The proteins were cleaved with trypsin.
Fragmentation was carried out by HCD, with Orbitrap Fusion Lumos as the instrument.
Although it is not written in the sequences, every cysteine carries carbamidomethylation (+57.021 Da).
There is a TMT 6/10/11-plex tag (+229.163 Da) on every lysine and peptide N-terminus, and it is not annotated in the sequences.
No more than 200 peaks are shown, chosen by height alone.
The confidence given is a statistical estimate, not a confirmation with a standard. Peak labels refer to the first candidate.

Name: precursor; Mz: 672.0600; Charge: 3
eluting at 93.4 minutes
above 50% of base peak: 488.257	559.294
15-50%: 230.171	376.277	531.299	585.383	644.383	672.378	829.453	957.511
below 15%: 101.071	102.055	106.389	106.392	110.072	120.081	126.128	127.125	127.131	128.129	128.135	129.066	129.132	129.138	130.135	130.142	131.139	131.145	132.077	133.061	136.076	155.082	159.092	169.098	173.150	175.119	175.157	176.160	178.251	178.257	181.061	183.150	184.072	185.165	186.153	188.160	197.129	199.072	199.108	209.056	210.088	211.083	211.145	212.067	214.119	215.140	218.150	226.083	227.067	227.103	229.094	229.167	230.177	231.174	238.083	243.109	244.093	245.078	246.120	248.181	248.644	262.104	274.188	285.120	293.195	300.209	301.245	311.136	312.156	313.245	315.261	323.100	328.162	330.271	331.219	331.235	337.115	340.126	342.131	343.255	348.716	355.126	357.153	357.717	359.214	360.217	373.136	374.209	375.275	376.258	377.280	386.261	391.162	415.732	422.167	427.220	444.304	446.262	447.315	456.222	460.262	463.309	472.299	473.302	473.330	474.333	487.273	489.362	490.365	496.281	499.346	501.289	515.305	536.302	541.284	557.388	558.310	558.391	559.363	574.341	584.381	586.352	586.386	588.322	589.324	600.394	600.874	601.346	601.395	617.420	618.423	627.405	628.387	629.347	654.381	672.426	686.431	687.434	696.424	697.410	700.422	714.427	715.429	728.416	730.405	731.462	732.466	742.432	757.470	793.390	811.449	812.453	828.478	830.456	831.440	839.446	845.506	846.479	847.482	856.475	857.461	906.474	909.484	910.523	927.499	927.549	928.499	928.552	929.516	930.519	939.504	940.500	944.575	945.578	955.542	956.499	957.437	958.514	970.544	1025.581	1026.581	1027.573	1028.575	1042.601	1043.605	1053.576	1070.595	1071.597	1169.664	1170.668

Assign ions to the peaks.
376.277,y1 +K
489.362,y2 +L
617.420,y3 +Q
731.462,y4 +N
845.506,y5 +N
944.575,y6 +V
828.478,y12++
359.214,b1 +E
472.299,b2 +L
585.383,b3 +I
714.427,b4 +E
829.453,b5 +D
957.511,b6 +Q
1070.595,b7 +I
1169.664,b8 +V
600.394,y3-NH3
927.549,y6-NH3
811.449,b5-H2O
939.504,b6-H2O
1053.576,b7-NH3
331.219,a1
444.304,a2
557.388,a3
686.431,a4
929.516,a6
1042.601,a7
328.162,internal VNN
355.126,internal EDQ-H2O
357.153,internal NNQ
373.136,internal EDQ
456.222,internal VNNQ
101.071,imm Q
102.055,imm E
230.171,whole tag
126.128,tag reporter
127.125,tag reporter
127.131,tag reporter
128.129,tag reporter
128.135,tag reporter
129.132,tag reporter
129.138,tag reporter
130.135,tag reporter
130.142,tag reporter
131.139,tag reporter
131.145,tag reporter
231.174,whole tag iso1
360.217,b1 iso1
377.280,y1 iso1
473.302,b2 iso1
490.365,y2 iso1
558.391,a3 iso1
586.386,b3 iso1
601.395,y3-NH3 iso1
618.423,y3 iso1
687.434,a4 iso1
715.429,b4 iso1
732.466,y4 iso1
812.453,b5-H2O iso1
830.456,b5 iso1
928.552,y6-NH3 iso1
930.519,a6 iso1
940.500,b6-H2O iso1
945.578,y6 iso1
958.514,b6 iso1
1043.605,a7 iso1
1071.597,b7 iso1
1170.668,b8 iso1

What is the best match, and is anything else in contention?
ELIEDQIVNNQLK
P(correct): 99%

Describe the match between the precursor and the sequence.
Compared with the calculated m/z (672.0577), the error amounts to +3.5 ppm.

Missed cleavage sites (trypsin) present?
No.